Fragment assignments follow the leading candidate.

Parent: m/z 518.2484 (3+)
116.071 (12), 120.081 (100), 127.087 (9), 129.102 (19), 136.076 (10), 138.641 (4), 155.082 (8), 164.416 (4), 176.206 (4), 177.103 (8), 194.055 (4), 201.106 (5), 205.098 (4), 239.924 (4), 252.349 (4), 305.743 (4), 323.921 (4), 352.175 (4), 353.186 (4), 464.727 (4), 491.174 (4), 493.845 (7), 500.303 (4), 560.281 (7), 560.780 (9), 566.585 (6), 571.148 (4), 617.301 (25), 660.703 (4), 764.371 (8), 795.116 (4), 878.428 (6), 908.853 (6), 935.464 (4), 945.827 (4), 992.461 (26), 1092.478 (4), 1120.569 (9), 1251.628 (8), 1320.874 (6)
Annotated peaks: 116.071 [y1 +P] | 560.281 [y6] | 617.301 [y7 +G] | 764.371 [y8 +F] | 992.461 [y11 +GGN] | 560.780 [y12++ +K] | 205.098 [b2 +FG] | 155.082 [y2-H2O] | 177.103 [a2] | 120.081 [imm F]
Assignment: FGPMKGGNFGGRSSGP
Chance of being right: 0.99
Calculated monoisotopic mass: 1551.7252 Da
Precursor mass error: -1.2 ppm
Intensity explained: 55%
Backbone bonds with an ion: 7 of 15
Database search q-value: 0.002
Precursor neutral mass: 1551.723 Da

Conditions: Species of origin: Homo sapiens. Recorded for this sample: material: peripheral blood mononuclear cells; clinical group: acute myeloid leukemia; extract: HLA-bound peptides (immunoprecipitation). Prep note: protease digestion skipped. Frag. method: HCD.